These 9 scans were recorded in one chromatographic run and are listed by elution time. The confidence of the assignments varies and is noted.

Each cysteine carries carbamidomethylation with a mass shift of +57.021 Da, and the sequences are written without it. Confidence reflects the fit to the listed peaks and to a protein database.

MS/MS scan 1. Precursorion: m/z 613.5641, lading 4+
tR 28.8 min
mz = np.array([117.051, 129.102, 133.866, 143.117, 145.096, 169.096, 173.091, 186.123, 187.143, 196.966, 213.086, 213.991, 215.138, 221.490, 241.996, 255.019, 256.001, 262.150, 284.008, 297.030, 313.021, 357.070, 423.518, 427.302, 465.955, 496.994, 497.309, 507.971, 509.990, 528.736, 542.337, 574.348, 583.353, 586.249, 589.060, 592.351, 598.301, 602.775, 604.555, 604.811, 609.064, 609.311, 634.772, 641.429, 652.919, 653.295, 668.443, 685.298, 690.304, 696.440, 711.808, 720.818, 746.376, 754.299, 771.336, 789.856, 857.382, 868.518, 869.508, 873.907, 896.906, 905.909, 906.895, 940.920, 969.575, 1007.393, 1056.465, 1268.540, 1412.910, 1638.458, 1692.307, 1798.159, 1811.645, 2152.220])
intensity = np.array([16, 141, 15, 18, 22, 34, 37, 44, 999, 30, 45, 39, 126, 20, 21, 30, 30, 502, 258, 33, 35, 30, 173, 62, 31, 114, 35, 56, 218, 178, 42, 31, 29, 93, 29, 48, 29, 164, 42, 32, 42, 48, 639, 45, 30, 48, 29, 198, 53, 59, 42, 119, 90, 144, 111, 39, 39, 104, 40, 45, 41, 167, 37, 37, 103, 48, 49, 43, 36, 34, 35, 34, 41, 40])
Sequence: TIGKKLPATTATPDSSKTEM[+15.9949]DSR, secure, 99%
Monoisotopic mass: 2450.2323 Da
Share of listed intensity explained: 69%
Protein's organism: Homo sapiens
Stretches of unproven order: T1-I2, G3-L6, A8-T9, S15-K17, T18-D21, S22-R23
Peak assignments: y_2 262.15; y_6 754.30; y_9 1056.47; y_9^2+ 528.74; y_10^2+ 586.25; y_11 1268.54; y_11^2+ 634.77; y_11^3+ 423.52; y_12^2+ 685.30; y_13^2+ 720.82; y_14^2+ 771.34; y_16^2+ 857.38; y_17^2+ 905.91; y_21^3+ 746.38; b_2 215.14; b_6 641.43; b_12^2+ 592.35; y_6-64 690.30; y_11-64^2+ 602.78; y_12-64^2+ 653.30; y_13-18^2+ 711.81; y_17-64^2+ 873.91; y_17-18^2+ 896.91; b_10-18^2+ 497.31; b_12-18^2+ 583.35; a_2 187.14; prec-18^4+ 609.06; prec-17^4+ 609.31; internal AT-28 145.10; internal PA 169.10; internal AT 173.09; internal GK 186.12; internal PD 213.09; internal IGKK 427.30

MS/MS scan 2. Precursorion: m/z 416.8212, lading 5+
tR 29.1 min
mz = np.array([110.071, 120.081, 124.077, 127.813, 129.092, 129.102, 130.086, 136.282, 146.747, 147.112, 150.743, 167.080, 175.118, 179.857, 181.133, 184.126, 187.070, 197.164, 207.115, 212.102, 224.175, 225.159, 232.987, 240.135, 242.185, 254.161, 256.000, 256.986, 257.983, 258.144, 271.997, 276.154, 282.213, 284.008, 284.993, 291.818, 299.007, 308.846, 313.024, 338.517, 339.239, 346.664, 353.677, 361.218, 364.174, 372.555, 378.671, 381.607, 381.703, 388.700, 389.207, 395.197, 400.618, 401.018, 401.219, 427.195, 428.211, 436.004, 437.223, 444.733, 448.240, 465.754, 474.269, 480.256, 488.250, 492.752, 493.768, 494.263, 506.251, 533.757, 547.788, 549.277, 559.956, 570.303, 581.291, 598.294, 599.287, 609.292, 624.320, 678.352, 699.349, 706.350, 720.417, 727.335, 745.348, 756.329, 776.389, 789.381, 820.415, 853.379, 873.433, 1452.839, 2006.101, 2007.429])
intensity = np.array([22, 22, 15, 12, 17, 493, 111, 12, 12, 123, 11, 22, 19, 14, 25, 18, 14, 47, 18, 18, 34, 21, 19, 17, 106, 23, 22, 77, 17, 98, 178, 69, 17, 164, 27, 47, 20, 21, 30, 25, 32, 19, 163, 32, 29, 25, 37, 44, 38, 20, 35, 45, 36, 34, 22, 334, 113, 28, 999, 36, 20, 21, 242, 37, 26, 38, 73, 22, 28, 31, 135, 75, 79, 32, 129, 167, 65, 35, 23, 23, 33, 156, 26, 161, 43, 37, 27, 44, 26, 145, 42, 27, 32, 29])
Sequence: KIPPERPEM[+15.9949]LPNRTEEK, secure, 99%
Monoisotopic mass: 2079.0783 Da
Share of listed intensity explained: 54%
Protein's organism: Homo sapiens
Stretches of unproven order: K1-I2, P4-R6, P7-E8, N12-R13, T14-E15
Peak assignments: y_1 147.11; y_2 276.15; y_4 506.25; y_6 776.39; y_6^2+ 388.70; y_7 873.43; y_7^2+ 437.22; y_7^3+ 291.82; y_8^2+ 493.77; y_14^3+ 581.29; b_2 242.19; b_3 339.24; b_6^2+ 361.22; b_8^2+ 474.27; b_9^2+ 547.79; y_1-18 129.10; y_1-17 130.09; y_2-18 258.14; b_2-18 224.18; b_2-17 225.16; b_8-17^2+ 465.75; internal PPER 480.26; internal PNRTE 598.29; internal PPERPE 706.35; internal PNRTEE 727.34; internal PERPEM[+15.9949] 756.33

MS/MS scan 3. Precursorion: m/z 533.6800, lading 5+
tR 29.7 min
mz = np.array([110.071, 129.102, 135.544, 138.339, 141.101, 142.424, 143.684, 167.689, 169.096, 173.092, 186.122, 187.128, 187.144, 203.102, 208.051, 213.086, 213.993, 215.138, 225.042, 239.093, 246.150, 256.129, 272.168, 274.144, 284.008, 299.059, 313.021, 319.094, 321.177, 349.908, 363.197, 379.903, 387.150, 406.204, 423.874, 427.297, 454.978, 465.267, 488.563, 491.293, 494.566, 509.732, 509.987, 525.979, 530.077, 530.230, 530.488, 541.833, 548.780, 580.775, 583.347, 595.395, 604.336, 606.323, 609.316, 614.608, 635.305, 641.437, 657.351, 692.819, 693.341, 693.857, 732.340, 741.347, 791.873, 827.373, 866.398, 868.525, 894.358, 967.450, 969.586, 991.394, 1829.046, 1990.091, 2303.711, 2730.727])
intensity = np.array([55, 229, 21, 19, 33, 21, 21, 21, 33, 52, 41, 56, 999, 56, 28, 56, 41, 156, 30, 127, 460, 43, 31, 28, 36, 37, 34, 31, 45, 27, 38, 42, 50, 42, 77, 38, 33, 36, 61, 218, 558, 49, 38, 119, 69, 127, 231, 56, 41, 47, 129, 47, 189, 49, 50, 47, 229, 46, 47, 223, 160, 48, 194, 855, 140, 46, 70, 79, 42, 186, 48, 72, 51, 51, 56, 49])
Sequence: TIGKKLPATTATPDSSKTEMDSRTK, probable, 90%
Monoisotopic mass: 2663.3800 Da
Share of listed intensity explained: 65%
Protein's organism: Homo sapiens
Stretches of unproven order: T1-I2, G3-L6, P7-A11, S15-K17, E19-M20, S22-K25
Peak assignments: y_4 491.29; y_4^2+ 246.15; y_5 606.32; y_7 866.40; y_8 967.45; y_11^2+ 635.31; y_11^3+ 423.87; y_12^2+ 692.82; y_13^2+ 741.35; y_13^3+ 494.57; y_14^2+ 791.87; b_2 215.14; b_6 641.44; b_11^2+ 541.83; y_1-18 129.10; y_13-18^2+ 732.34; b_12-18^2+ 583.35; a_2 187.14; prec-18^5+ 530.08; internal PA-28 141.10; internal PA 169.10; internal AT 173.09; internal GK 186.12; internal TT 203.10; internal PD 213.09; internal PDSS 387.15

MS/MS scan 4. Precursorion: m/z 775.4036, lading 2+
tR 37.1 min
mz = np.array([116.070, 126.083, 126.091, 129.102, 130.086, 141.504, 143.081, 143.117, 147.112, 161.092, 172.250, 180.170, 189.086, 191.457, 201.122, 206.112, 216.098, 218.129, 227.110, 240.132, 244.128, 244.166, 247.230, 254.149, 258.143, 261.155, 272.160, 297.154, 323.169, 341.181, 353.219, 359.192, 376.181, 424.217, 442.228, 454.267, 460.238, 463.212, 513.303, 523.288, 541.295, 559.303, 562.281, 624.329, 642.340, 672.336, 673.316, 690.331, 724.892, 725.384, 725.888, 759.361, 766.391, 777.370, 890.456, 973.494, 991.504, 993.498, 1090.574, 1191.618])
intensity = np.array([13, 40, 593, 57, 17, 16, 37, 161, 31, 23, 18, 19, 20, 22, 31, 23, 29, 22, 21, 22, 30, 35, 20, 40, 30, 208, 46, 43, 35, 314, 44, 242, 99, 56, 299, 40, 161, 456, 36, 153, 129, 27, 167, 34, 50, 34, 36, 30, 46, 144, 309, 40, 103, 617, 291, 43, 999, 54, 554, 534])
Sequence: TSK[+42.0106]TVTISQVSDNK, favoured, 70%; [+42.0106]-TSKTVTISQVSDNK, outside chance, 25%
The fragments leave the site open.
Protein's organism: Homo sapiens
Peak assignments, assuming the first: y_1 147.11; y_2 261.16; y_3 376.18; y_4 463.21; y_5 562.28; y_7 777.37; y_8 890.46; y_9 991.50; y_10 1090.57; y_11 1191.62; b_2 189.09; b_3 359.19; b_4 460.24; b_5 559.30; y_1-18 129.10; y_1-17 130.09; y_2-17 244.13; y_6-18 672.34; y_6-17 673.32; y_7-18 759.36; y_9-18 973.49; b_3-18 341.18; b_4-18 442.23; b_5-18 541.30; b_6-18 642.34; a_2 161.09; prec-18^2+ 766.39; internal TV 201.12; internal SQ 216.10; internal SK[+42.0106]-18 240.13; internal K[+42.0106]T-28 244.17; internal K[+42.0106]T-18 254.15; internal SK[+42.0106] 258.14; internal K[+42.0106]T 272.16; imm K(ac)-17 126.09; imm K(ac) 143.12

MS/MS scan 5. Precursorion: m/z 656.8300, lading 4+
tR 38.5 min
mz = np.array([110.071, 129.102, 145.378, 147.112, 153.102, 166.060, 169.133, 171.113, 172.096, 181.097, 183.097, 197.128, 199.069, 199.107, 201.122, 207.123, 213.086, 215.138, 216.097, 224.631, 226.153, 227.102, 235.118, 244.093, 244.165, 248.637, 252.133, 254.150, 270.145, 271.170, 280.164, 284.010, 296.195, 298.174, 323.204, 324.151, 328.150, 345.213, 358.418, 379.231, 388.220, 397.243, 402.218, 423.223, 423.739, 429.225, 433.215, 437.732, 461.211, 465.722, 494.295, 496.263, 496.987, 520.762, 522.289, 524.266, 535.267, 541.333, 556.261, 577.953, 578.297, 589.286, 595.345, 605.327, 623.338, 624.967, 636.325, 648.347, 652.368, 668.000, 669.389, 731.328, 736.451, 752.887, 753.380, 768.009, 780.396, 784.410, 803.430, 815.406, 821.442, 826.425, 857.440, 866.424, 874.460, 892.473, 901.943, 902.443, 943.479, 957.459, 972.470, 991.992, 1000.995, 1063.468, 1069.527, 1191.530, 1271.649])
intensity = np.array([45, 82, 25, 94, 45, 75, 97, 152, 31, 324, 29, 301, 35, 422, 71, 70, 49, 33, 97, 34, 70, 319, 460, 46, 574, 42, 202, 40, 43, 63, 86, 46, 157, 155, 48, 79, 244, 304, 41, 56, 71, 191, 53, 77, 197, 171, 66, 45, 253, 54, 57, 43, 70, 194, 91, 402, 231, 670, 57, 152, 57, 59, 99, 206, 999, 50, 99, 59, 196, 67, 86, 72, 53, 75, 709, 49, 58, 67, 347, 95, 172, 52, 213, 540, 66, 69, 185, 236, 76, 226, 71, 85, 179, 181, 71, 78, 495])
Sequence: TPEPVVPTAPEPHPTTSTDQPVTPK isolated at M+1, probable, 90%
Monoisotopic mass: 2622.3177 Da
Share of listed intensity explained: 76%
Protein's organism: Homo sapiens
Stretches of unproven order: T1-P2, P4-V5, P7-T8, P10-E11, P12-H13, P14-T16, S17-T18, P21-V22
Peak assignments: y_1 147.11; y_2 244.17; y_3 345.21; y_5 541.33; y_5^2+ 271.17; y_6 669.39; y_7 784.41; y_12 1271.65; y_12^2+ 636.33; y_14^2+ 753.38; y_16^2+ 866.42; y_16^3+ 577.95; y_17^2+ 901.94; y_19^2+ 1001.00; b_2 199.11; b_3 328.15; b_5 524.27; b_6 623.34; b_8 821.44; b_9 892.47; b_16^2+ 826.43; y_1-18 129.10; y_2-18 226.15; y_6-17 652.37; y_19-18^2+ 991.99; b_2-18 181.10; b_6-18 605.33; b_8-18 803.43; b_9-18 874.46; a_2 171.11; a_6 595.35; internal PV-28 169.13; internal PV 197.13; internal VT 201.12; internal PH-28 207.12; internal DQ-28 216.10; internal PE 227.10; internal PH 235.12; internal DQ 244.09; internal PTA-18 252.13; internal PTA 270.15; internal VPT-18 280.16; internal PVV 296.20; internal VPT 298.17; internal VVPT 397.24; internal PEPV 423.22; internal PHPT 433.22; internal PEPH 461.21; internal PVVPT 494.30; internal PEPVV 522.29; imm H 110.07; y_17^2+ M+1 902.44

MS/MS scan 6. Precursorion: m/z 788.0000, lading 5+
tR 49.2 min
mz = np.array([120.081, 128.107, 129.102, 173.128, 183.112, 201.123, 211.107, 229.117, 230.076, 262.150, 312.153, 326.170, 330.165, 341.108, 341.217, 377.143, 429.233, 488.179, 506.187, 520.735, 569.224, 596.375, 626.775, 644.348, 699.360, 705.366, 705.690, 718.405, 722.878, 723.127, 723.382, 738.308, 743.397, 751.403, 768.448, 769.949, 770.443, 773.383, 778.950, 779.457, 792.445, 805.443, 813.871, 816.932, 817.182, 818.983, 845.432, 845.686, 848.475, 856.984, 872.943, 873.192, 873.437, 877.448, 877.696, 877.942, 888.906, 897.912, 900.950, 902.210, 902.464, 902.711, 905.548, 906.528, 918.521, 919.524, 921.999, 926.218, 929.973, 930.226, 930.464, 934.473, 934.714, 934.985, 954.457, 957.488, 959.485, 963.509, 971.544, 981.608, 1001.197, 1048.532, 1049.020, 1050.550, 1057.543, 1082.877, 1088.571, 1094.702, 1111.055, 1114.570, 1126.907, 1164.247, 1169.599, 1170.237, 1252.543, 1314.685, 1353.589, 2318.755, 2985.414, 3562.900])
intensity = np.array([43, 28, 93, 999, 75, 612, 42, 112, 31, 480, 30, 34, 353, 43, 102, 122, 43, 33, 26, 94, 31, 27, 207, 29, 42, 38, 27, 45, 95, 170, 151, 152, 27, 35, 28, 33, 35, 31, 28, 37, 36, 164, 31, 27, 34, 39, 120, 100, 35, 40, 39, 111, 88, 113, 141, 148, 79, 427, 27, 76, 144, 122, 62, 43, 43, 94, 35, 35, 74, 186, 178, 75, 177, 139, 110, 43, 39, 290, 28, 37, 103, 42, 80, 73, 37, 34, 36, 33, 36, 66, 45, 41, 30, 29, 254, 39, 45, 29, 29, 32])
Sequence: SIEVEN[+0.9840]DFLPVEKTIGKKLPATTATPDSSKTEMDSR, probable, 85%; SIEVENDFLPVEKTIGKKLPATTATPDSSKTEMDSR isolated at M+1, outside chance, 5%
The 1 Da shift has two readings: isotope or deamidation.
Monoisotopic mass: 3934.9721 Da
Share of listed intensity explained: 51%
Protein's organism: Homo sapiens
Stretches of unproven order: S1-I2, D7-F8, P10-I15, G16-K18, P20-A21, T22-A24, P26-D27, S28-K30, T31-D34, S35-R36
Peak assignments, assuming the first: y_2 262.15; y_6 738.31; y_9^2+ 520.74; y_11 1252.54; y_11^2+ 626.78; y_12 1353.59; y_15^2+ 813.87; y_17^2+ 897.91; y_18^2+ 954.46; y_21^2+ 1111.06; y_27^3+ 963.51; y_28^3+ 1001.20; y_30^3+ 1088.57; y_31^3+ 1126.91; b_2 201.12; b_3 330.17; b_4 429.23; y_17-18^2+ 888.91; b_2-18 183.11; b_3-18 312.15; b_16-18^2+ 877.94; a_2 173.13; internal EV-18 211.11; internal EV 229.12; internal PVE 326.17; imm F 120.08

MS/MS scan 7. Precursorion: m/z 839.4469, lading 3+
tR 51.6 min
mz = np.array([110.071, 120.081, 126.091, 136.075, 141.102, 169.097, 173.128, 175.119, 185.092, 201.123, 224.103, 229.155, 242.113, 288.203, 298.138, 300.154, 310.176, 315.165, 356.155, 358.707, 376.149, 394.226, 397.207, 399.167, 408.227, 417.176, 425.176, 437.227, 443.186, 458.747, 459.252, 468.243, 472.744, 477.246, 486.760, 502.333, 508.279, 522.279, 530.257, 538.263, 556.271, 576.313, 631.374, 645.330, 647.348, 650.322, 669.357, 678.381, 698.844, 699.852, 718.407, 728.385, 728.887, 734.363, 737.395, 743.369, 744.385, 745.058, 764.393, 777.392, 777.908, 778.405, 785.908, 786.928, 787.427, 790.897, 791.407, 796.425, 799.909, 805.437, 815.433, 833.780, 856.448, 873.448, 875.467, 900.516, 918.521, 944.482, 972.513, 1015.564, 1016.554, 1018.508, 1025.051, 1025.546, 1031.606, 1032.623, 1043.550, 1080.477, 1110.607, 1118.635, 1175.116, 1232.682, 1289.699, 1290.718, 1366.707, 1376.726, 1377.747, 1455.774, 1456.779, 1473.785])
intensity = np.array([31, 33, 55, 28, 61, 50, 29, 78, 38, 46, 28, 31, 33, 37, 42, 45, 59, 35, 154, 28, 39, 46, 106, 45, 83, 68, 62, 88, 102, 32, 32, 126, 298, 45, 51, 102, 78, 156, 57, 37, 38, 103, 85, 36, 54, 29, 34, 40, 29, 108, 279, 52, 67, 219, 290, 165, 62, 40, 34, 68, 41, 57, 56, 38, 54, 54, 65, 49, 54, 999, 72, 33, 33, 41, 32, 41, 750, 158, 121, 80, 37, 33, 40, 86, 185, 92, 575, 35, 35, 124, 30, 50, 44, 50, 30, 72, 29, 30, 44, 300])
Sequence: [+42.0106]-APEKPLHEVPSGNSLLSSETILR, probable, 95%
Monoisotopic mass: 2515.3282 Da
Share of listed intensity explained: 73%
Protein's organism: Homo sapiens
Stretches of unproven order: A1-K4, P5-L6, T20-I21
Peak assignments: y_1 175.12; y_2 288.20; y_4 502.33; y_5 631.37; y_6 718.41; y_7 805.44; y_8 918.52; y_9 1031.61; y_10 1118.64; y_11 1232.68; y_12 1289.70; y_13 1376.73; y_14 1473.79; y_14^2+ 737.40; y_15^2+ 786.93; y_19^2+ 1025.05; b_4 468.24; b_6 678.38; b_7 815.43; b_7^2+ 408.23; b_8 944.48; b_8^2+ 472.74; b_9 1043.55; b_9^2+ 522.28; b_13^2+ 699.85; b_14^2+ 743.37; b_15^2+ 799.91; b_16^2+ 856.45; y_7-18 787.43; y_8-18 900.52; y_14-18 1455.77; y_14-18^2+ 728.39; y_14-17^2+ 728.89; b_9-18 1025.55; b_14-18^2+ 734.36; b_15-18^2+ 790.90; prec-17^3+ 833.78; internal SL-28 173.13; internal PS 185.09; internal SL 201.12; internal PSG-18 224.10; internal PSG 242.11; internal NSL 315.17; internal PSGN 356.16; internal PSGNS 443.19; internal PLHE 477.25; internal PSGNSL 556.27; internal PLHEV 576.31; imm H 110.07; y_14-18 M+1 1456.78

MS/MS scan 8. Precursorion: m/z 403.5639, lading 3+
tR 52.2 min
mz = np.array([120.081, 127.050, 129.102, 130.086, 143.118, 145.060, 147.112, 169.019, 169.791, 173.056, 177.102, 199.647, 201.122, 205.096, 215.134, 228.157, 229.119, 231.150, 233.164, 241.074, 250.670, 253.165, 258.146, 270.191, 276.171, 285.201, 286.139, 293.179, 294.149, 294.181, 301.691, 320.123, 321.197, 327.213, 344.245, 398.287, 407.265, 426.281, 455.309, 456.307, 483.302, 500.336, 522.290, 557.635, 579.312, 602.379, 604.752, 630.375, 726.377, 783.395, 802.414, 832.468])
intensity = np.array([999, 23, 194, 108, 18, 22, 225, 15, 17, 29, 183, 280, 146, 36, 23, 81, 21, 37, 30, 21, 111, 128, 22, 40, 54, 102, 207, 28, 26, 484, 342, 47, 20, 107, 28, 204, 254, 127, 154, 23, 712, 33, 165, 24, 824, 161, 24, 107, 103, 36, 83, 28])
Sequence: [+42.0106]-VKGVGFGDIFK, probable, 90%
Monoisotopic mass: 1207.6601 Da
Share of listed intensity explained: 58%
Protein's organism: Homo sapiens
Stretches of unproven order: V1-V4
Peak assignments: y_1 147.11; y_2 294.18; y_3 407.27; y_4 522.29; y_5 579.31; y_6 726.38; y_7 783.40; b_8 802.41; y_1-18 129.10; y_1-17 130.09; y_2-18 276.17; internal GD-28 145.06; internal GD 173.06; internal GF-28 177.10; internal DI-28 201.12; internal GF 205.10; internal DI 229.12; internal GDI 286.14; internal FGD 320.12; imm F 120.08

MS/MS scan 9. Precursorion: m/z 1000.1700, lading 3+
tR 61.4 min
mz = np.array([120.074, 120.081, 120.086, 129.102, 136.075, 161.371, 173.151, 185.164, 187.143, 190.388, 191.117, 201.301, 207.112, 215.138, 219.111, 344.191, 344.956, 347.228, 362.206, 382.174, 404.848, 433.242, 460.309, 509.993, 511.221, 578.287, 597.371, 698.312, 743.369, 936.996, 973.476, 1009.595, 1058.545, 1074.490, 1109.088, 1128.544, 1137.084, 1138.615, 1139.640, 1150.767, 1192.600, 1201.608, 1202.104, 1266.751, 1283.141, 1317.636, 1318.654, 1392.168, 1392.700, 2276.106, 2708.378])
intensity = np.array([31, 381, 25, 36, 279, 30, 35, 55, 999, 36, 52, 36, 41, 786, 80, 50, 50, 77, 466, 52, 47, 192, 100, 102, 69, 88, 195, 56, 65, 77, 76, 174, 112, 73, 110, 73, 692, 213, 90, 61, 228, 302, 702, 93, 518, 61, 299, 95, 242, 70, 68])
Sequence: TLFAYEGTNEDELTFKEGEIIHLISK isolated at M+1, probable, 90%
Monoisotopic mass: 2996.5019 Da
Share of listed intensity explained: 78%
Protein's organism: Homo sapiens
Stretches of unproven order: T1-L2, G7-F15, K16-E17, G18-I21, I24-K26
Peak assignments: y_3 347.23; y_4 460.31; y_5 597.37; y_9 1009.60; y_11 1266.75; y_20^2+ 1137.08; y_21^2+ 1201.61; y_22^2+ 1283.14; y_23^2+ 1318.65; b_2 215.14; b_3 362.21; b_4 433.24; y_1-18 129.10; y_21-18^2+ 1192.60; b_3-18 344.19; b_5-18 578.29; b_23-17^2+ 1317.64; a_2 187.14; internal FA-28 191.12; internal FA 219.11; internal FAY 382.17; internal FAYE 511.22; imm F 120.08; imm Y 136.08; y_21^2+ M+1 1202.10

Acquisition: Species of origin: Homo sapiens. Proteins were proteolysed with trypsin. Fragment ions were generated by HCD.